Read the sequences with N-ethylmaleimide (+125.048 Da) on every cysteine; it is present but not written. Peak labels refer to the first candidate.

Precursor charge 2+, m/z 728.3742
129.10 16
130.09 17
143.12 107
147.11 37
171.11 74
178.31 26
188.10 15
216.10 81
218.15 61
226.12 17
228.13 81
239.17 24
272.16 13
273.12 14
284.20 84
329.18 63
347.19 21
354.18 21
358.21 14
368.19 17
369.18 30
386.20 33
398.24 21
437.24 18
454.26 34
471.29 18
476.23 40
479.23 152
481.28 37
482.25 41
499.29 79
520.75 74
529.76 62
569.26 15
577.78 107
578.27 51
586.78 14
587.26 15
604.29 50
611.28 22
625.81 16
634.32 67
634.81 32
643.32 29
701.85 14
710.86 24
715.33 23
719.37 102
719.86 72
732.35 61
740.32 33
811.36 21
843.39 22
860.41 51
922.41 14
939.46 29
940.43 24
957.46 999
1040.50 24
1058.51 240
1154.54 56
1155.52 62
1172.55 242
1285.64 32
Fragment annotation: y8 at 957.46; y10 at 1172.55; y9 at 1058.51; y8(2+) at 479.23; y10-18(2+) at 577.78; a2 at 143.12; parent-18(2+) at 719.37; b3 at 284.20; NT internal at 216.10; LN internal at 228.13; b5 at 499.29; y9-18(2+) at 520.75; b2 at 171.11; parent-17(2+) at 719.86; y11-18(2+) at 634.32; y3-18 at 329.18; y9(2+) at 529.76; y10-17 at 1155.52; y2 at 218.15; y6 at 732.35; y10-18 at 1154.54; y7 at 860.41; y10-17(2+) at 578.27; y5 at 604.29; y4 at 476.23; y1 at 147.11; b5-18 at 481.28; PQQQEE internal at 740.32; y11-17(2+) at 634.81; y11 at 1285.64; y8-18 at 939.46; y11(2+) at 643.32; y9-18 at 1040.50; y8-17 at 940.43; y6-17 at 715.33; y7-17 at 843.39; PQQQE internal at 611.28; PQQ internal at 354.18; y3 at 347.19; b4 at 398.24; a5 at 471.29; y1-17 at 130.09; PQ internal at 226.12; y1-18 at 129.10; NT-28 internal at 188.10; y5-17 at 587.26; y10(2+) at 586.78
Best candidate: GLLNTPQQQEEAK
Chance of being right: 0.99
Next best: nothing close
Modified residues: none; Error: -1.8 ppm; Share of listed intensity explained: 91%; Measured neutral mass: 1454.734 Da

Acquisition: Species listed for the study: Yarrowia lipolytica and Rhodotorula toruloides. Sample conditions: strain: IFO0880; material: cells; method: label-free data-dependent acquisition, Orbitrap Fusion Lumos. Enzyme used for proteolysis: trypsin. Ions fragmented via HCD.